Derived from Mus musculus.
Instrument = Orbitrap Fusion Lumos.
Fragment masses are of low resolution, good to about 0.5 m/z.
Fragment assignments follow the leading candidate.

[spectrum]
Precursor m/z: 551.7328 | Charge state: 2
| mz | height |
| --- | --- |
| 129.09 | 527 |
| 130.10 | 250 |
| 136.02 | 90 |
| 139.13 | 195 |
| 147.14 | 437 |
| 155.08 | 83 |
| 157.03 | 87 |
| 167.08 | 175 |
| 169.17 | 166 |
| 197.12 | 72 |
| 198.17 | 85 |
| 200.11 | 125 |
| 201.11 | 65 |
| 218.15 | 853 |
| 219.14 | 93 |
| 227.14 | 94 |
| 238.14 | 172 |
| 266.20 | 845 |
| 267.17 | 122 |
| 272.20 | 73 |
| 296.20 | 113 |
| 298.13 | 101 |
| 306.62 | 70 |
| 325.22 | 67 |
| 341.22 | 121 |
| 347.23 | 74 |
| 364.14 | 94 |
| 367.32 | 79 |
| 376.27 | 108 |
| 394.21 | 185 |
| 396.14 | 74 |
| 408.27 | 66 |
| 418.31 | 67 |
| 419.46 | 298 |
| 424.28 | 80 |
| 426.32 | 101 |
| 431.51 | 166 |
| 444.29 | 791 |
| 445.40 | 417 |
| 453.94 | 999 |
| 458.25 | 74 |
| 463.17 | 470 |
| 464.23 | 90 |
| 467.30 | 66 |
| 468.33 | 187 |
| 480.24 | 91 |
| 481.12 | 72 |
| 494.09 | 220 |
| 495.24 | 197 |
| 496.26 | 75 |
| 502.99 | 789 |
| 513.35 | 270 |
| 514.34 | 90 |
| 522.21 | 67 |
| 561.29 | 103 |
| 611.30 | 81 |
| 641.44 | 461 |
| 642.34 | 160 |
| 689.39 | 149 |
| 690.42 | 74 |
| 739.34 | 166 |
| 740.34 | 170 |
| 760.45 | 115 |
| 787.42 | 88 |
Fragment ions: y2 at 218.15, b3-H3PO4 at 266.20, y4 at 444.29, parent-H3PO4++ at 502.99, y1-H2O at 129.09, y6-H3PO4 at 641.44, y1 at 147.14, y5-H3PO4 at 513.35, y8++ at 468.33, b4-H3PO4 or b7-H3PO4++ at 394.21, b2-H3PO4 at 167.08, y7-H3PO4 at 740.34, y6 at 739.34, y6-H3PO4 isotope at 642.34, y2-H2O at 200.11, b5-H3PO4 at 561.29, b3 at 364.14, y5-H3PO4 isotope at 514.34, b7-H3PO4 at 787.42, y5 at 611.30, y3 at 347.23
Call: S[Phospho]PVKS[Phospho]PEAK
Conf.: almost certain
Mods: phosphorylation on S1 and phosphorylation on S5; Calculated mass: 1101.4509 Da; Mass error: +0.2 ppm